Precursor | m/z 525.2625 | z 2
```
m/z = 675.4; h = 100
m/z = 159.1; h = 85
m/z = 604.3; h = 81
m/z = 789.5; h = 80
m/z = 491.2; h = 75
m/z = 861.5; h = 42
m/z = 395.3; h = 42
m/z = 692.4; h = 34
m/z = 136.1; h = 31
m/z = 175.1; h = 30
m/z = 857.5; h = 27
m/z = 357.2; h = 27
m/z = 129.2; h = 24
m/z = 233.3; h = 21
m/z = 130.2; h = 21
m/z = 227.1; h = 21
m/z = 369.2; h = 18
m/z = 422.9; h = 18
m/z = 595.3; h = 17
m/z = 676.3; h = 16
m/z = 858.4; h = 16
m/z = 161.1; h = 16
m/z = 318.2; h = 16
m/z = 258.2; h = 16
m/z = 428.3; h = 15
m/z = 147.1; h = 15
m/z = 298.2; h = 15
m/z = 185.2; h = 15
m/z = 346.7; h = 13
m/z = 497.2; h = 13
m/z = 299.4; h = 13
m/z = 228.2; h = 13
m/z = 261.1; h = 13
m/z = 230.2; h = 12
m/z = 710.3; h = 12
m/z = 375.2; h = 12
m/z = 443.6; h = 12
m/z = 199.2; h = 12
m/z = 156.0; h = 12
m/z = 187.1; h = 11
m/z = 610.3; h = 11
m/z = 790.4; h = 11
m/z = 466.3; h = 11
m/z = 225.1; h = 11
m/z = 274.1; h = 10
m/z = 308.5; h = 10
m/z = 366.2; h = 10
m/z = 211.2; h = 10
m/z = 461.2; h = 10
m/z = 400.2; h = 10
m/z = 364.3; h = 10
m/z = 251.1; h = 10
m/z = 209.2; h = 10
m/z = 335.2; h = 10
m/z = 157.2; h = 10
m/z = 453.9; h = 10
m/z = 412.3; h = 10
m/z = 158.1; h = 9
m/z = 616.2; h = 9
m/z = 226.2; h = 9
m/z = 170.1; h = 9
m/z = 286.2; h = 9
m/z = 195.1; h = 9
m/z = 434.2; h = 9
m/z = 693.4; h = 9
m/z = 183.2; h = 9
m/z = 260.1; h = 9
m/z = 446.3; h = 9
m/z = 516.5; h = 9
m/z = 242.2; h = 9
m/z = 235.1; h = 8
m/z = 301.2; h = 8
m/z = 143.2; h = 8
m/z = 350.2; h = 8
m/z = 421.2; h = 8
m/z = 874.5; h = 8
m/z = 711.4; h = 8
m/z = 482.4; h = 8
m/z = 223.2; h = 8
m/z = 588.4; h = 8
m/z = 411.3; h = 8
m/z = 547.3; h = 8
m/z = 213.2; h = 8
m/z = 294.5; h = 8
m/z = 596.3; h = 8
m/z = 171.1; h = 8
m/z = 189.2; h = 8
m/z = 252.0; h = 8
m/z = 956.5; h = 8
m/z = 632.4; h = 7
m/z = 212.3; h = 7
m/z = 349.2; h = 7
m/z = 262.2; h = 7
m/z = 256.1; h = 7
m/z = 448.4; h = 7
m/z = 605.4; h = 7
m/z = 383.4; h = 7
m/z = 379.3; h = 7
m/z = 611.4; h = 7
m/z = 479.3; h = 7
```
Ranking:
* TSWALGVC[+57.0215]R, 99%
Mods: carbamidomethylation on C8
Molecular formula: C45H72N14O13S
Monoisotopic mass: 1048.5124 Da
Precursor error: -1.9 ppm
Share of listed intensity explained: 35%
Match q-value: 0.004
Protein match: E3 ubiquitin-protein ligase TRIM11 (TRIM11, Q96F44)
Position in protein: 352-360
Order not shown by the fragments: T1-S2
Peak annotations:
ion	m/z
y1 +R	175.1
y2 +C[+57.0215]	335.2
y3 +V	434.2
y4 +G	491.2
y5 +L	604.3
y6 +A	675.4
y7 +W	861.5
b2 +TS	189.2
b3 +W	375.2
b4 +A	446.3
b6 +LG	616.2
y2-NH3	318.2
b3-H2O	357.2
a2	161.1
a6	588.4
precursor-H2O²⁺	516.5
Imm-W	159.1
y5+i	605.4
y6+i	676.3

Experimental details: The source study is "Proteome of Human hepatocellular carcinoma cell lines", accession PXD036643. The sample under study is from Homo sapiens. Sample conditions: run type: fraction series; strain: HCCLM3; material: cultured cells; health: hepatocellular carcinoma; medium: DMEM with 10% fetal bovine serum; extract: whole-cell lysate tryptic peptides, high-pH reversed-phase fractionated; fraction: 5. Protease: trypsin. These are HCD spectra acquired on Q Exactive HF. Fragment masses are of low resolution, good to about 0.5 m/z.